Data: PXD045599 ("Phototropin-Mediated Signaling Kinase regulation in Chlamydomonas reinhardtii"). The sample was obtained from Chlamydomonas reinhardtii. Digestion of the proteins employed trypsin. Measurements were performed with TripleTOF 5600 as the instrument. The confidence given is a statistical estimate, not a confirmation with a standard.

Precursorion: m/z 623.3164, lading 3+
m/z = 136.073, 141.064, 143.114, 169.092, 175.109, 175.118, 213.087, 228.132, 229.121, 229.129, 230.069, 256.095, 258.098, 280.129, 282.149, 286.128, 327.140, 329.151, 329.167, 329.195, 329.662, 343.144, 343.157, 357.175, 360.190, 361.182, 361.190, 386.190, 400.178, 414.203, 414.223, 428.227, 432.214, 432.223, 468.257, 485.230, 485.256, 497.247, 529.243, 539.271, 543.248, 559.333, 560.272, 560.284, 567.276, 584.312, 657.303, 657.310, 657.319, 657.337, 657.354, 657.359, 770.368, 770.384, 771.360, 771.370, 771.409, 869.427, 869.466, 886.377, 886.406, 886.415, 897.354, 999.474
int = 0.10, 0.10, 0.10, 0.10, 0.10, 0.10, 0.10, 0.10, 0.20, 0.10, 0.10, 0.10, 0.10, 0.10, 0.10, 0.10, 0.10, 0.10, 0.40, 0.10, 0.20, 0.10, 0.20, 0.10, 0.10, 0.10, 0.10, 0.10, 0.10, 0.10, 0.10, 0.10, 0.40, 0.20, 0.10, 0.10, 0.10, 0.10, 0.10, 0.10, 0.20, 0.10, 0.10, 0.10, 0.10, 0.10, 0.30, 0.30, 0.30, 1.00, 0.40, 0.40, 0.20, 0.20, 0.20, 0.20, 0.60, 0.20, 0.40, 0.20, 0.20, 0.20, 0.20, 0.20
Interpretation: VADNLADAVLDNPQAGER (confident)
Molecular formula: C77H126N24O30
Calculated monoisotopic mass: 1866.9072 Da
Explained intensity: 34%
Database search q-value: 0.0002
Organism: Chlamydomonas reinhardtii
Neutral mass: 1866.927 Da
Residues whose order the peaks leave open: V1-N4, L5-A6, D7-A8, G16-E17
Interpreted peaks:
- 175.118: y(1)
- 361.182: y(3)
- 432.223: y(4)
- 560.284: y(5)
- 657.337: y(6)
- 329.167: y(6)++
- 771.370: y(7)
- 386.190: y(7)++
- 886.406: y(8)
- 999.474: y(9)
- 400.178: b(4)
- 584.312: b(6)
- 770.368: b(8)
- 869.427: b(9)
- 414.203: y(4)-H2O
- 543.248: y(5)-NH3
- 567.276: b(6)-NH3
- 343.157: int. DNL
- 357.175: int. ADAV